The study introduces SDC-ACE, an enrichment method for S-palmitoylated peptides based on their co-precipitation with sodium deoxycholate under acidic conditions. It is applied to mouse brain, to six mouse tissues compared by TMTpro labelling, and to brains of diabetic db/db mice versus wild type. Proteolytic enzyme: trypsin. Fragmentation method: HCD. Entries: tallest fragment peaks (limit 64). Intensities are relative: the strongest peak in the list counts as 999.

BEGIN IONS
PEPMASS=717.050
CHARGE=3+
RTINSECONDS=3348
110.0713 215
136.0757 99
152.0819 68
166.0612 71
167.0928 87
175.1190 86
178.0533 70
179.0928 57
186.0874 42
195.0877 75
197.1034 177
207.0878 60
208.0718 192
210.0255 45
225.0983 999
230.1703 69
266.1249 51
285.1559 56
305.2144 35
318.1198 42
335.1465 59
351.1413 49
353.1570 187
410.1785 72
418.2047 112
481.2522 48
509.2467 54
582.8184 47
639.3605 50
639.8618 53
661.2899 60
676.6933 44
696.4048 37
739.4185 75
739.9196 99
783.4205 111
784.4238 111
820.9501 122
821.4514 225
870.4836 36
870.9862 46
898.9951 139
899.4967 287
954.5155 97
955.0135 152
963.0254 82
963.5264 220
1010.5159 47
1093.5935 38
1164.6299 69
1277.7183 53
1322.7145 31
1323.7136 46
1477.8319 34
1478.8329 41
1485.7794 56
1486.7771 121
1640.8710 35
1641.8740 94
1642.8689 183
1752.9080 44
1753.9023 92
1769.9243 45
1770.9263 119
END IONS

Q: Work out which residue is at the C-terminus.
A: Residue: arginine (R).

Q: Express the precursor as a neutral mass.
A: First m/z − 1.00728, then × 3: 2148.128 Da.

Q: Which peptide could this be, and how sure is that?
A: SHQGVYSLLAK(+304.21)NEGGER
Confidence in the match: 0.99

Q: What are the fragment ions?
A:
  110.0713 H immonium
  136.0757 Y immonium
  175.1190 y1
  186.0874 int QG
  197.1034 a2
  207.0878 b2-H2O
  225.0983 b2
  266.1249 int HQ
  285.1559 int QGV
  305.2144 tag ion
  335.1465 b3-H2O
  353.1570 b3
  410.1785 b4
  418.2047 y4
  481.2522 a5
  509.2467 b5
  582.8184 y8 2+
  639.3605 y9 2+
  639.8618 y9 2+ M+1
  661.2899 y6
  739.4185 y11 2+
  739.9196 y11 2+ M+1
  820.9501 y12 2+
  821.4514 y12 2+ M+1
  870.4836 y13 2+
  870.9862 y13 2+ M+1
  898.9951 y14 2+
  899.4967 y14 2+ M+1
  954.5155 y15-NH3 2+
  955.0135 y15-NH3 2+ M+1
  963.0254 y15 2+
  1093.5935 y7
  1164.6299 y8
  1277.7183 y9
  1477.8319 y11
  1478.8329 y11 M+1

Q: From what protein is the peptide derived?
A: Titin (Ttn, A2ASS6, Mus musculus), residues 18377 to 18393.